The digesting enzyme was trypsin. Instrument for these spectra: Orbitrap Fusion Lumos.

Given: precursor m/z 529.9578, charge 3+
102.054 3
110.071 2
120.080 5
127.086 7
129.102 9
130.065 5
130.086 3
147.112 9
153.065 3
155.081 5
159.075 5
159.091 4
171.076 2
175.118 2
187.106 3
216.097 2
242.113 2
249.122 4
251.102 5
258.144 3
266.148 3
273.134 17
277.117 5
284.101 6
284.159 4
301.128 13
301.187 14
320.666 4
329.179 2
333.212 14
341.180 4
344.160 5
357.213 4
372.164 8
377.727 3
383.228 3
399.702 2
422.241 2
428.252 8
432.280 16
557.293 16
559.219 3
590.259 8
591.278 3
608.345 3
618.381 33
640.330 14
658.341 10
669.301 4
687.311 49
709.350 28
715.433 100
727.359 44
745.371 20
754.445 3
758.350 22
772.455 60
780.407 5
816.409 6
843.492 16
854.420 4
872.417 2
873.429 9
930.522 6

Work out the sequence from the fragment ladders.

Precursor m/z = 529.9578, charge = 3+, neutral mass = 1586.852 Da.

Reading from the C-terminal end, the y series starts at water plus a proton (19.018):
y1 147.112: +128.094 = K
y3 333.212: +186.100 = possibly S + V (order not shown)
y4 432.280: +99.068 = V
y6 618.381: +186.101 = possibly S + V (order not shown)
y7 715.433: +97.052 = P
y8 772.455: +57.022 = G
y9 843.492: +71.037 = A
y10 930.522: +87.030 = S
Spacing between the final y ion and MH+: 657.34 = an unassigned stretch

Beginning at a proton (1.007), read the b ions from the N-terminus:
b2 258.144: +257.137 = possibly E + K, or R + T (order not shown)
b3 357.213: +99.069 = V
b4 428.252: +71.039 = A
b5 557.293: +129.041 = E
b6 658.341: +101.048 = T
b7 745.371: +87.030 = S
b8 816.409: +71.038 = A
b9 873.429: +57.020 = G

These steps get as far as [257.137 Da]VAETSAGP[186.101 Da]V[186.100 Da]K, leaving the gaps open.

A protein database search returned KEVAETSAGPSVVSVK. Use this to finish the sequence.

KE weighs 257.138, for the gap of 257.137.
SV weighs 186.100, for the gap of 186.101.
SV weighs 186.100, for the gap of 186.100.
Its calculated mass is 1586.852 Da, and the precursor gives 1586.852.

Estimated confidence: 99%
Peak annotations:
102.05 immonium E
127.09 internal GP-CO
129.10 y1-H2O
130.09 y1-NH3
147.11 y1
155.08 internal GP
159.08 internal SA
187.11 internal SV
216.10 internal SAG
242.11 internal GPS
258.14 b2
266.15 internal PSV-H2O
284.16 internal PSV
320.67 b6-H2O++
333.21 y3
341.18 internal GPSV
357.21 b3
377.73 y8-H2O++
383.23 internal PSVV
399.70 b8-H2O++
428.25 b4
432.28 y4
557.29 b5
618.38 y6
640.33 b6-H2O
658.34 b6
715.43 y7
727.36 b7-H2O
745.37 b7
754.45 y8-H2O
772.46 y8
816.41 b8
843.49 y9
873.43 b9
930.52 y10